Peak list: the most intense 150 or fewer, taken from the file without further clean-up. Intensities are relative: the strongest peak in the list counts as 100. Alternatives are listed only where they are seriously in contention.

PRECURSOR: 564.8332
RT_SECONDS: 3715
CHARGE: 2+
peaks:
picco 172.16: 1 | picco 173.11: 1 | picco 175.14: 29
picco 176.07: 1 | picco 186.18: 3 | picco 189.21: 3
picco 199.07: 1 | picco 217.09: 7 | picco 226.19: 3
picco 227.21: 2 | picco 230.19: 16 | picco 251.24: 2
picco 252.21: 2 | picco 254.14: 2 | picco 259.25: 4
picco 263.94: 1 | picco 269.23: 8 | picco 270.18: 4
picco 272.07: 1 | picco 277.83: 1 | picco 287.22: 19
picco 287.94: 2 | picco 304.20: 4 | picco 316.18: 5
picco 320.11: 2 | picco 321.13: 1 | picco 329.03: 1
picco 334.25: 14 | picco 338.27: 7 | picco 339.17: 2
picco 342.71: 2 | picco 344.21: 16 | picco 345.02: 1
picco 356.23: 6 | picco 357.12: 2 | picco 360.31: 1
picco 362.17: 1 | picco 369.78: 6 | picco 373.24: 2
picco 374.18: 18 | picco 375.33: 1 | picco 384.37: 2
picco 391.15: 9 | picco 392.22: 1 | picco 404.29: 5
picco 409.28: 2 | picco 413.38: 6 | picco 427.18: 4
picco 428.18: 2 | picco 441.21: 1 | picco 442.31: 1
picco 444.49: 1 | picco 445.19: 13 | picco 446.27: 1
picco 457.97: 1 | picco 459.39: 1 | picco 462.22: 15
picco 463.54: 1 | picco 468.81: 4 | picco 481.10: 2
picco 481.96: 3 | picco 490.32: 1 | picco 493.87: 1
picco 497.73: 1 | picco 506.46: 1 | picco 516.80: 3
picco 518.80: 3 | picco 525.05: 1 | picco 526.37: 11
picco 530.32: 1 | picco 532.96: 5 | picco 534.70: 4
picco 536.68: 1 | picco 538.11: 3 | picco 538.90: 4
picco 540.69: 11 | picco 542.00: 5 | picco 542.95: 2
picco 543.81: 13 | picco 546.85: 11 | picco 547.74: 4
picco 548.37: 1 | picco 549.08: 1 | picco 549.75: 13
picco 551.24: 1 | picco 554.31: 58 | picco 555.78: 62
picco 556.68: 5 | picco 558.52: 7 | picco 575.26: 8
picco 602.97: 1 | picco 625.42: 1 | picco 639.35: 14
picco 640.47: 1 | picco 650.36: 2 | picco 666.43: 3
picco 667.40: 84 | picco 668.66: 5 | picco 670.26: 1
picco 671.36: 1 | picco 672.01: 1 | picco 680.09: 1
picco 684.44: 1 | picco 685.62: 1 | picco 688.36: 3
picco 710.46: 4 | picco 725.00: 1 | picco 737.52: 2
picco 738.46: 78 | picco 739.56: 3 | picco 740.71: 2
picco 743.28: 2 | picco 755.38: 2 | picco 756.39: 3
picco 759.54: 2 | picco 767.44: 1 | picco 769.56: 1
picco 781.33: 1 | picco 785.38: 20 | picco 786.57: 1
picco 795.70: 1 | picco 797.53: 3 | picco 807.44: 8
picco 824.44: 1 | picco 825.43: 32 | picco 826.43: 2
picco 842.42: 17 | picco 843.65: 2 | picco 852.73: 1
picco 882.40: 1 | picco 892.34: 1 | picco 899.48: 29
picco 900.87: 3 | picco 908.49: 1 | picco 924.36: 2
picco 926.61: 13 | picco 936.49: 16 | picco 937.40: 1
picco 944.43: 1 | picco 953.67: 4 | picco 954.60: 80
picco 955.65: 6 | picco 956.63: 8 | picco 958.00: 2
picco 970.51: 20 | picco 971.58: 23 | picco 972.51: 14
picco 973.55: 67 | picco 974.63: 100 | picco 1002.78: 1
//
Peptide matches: {"(tmt)-GGPLLASER": 0.99}
Modifications: a TMT 6/10/11-plex tag on the N-terminus
Formula: C46[13C]4H86N13[15N]O15
Monoisotopic mass: 1127.6502 Da
Mass error: +1.5 ppm
Protein: Ribosome biogenesis protein BMS1 (PAPYR_7840, A0ABQ8UEF3)
Residues: 721-729
Measured neutral mass: 1127.652 Da
Assigned peaks: 175.14 [y1]; 259.25 [a1]; 287.22 [b1]; 304.20 [y2]; 316.18 [a2]; 344.21 [b2]; 374.18 [y3-NH3]; 375.33 [y3-NH3 isotope]; 391.15 [y3]; 392.22 [y3 isotope]; 445.19 [y4-NH3]; 446.27 [y4-NH3 isotope]; 462.22 [y4]; 526.37 [a4]; 554.31 [b4]; 555.78 [precursor-H2O²⁺]; 575.26 [y5]; 667.40 [b5]; 688.36 [y6]; 710.46 [a6]; 738.46 [b6]; 739.56 [b6 isotope]; 785.38 [y7]; 786.57 [y7 isotope]; 797.53 [a7]; 807.44 [b7-H2O]; 825.43 [b7]; 826.43 [b7 isotope]; 842.42 [y8]; 936.49 [b8-H2O]; 937.40 [b8-H2O isotope]; 954.60 [b8]; 955.65 [b8 isotope]

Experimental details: Sample from Paratrimastix pyriformis. The digest was prepared with trypsin. The measurements used Orbitrap Fusion as the mass spectrometer and CID for fragmentation. Fragment masses are of low resolution, good to about 0.5 m/z.